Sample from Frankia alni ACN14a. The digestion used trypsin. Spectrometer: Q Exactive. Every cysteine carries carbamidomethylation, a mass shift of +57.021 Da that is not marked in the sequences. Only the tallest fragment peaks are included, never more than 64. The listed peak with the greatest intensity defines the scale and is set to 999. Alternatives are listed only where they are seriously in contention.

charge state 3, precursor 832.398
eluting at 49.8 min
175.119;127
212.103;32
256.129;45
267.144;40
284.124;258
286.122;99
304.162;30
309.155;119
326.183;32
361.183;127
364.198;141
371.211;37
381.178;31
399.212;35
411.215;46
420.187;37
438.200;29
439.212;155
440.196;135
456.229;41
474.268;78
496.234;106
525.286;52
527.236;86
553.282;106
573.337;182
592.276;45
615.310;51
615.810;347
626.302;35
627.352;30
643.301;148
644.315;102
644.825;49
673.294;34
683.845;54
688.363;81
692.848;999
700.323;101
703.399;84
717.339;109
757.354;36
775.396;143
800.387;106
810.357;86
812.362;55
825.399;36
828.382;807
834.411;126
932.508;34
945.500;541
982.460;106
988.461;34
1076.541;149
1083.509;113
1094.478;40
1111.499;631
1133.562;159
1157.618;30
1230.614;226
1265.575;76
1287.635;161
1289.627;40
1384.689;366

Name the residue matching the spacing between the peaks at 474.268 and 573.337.
The match is valine (V): gap 99.069, residue mass 99.068.

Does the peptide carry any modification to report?
No reportable modification.

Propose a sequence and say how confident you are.
AMVHGFGQPGEPGPGMLGSDVIGER
Probability correct: 0.99
Other contenders: none found

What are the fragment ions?
- 692.848: y14++
- 828.382: b8
- 1111.499: b11
- 945.500: y9
- 1384.689: y14
- 615.810: y12++
- 284.124: int(PGE)
- 1230.614: y12
- 573.337: y5
- 1287.635: y13
- 1133.562: y11
- 439.212: b4
- 1076.541: y10
- 643.301: b6
- 775.396: y7
- 440.196: int(PGPGM)
- 361.183: y3
- 175.119: y1
- 834.411: y17++
- 309.155: int(PGPG)
- 1083.509: a11
- 553.282: int(PGPGML)
- 496.234: b5
- 982.460: b10
- 800.387: a8
- 700.323: b7
- 286.122: int(PGM)
- 688.363: y6
- 474.268: y4
- 1265.575: b13
- 683.845: y14-H2O++
- 615.310: a6
- 411.215: a4
- 456.229: int(PGMLG)
- 1094.478: b11-NH3
- 825.399: y17-H2O++
- 212.103: int(GPG)
- 381.178: int(PGEP)
- 304.162: y2
- 438.200: int(PGEPG)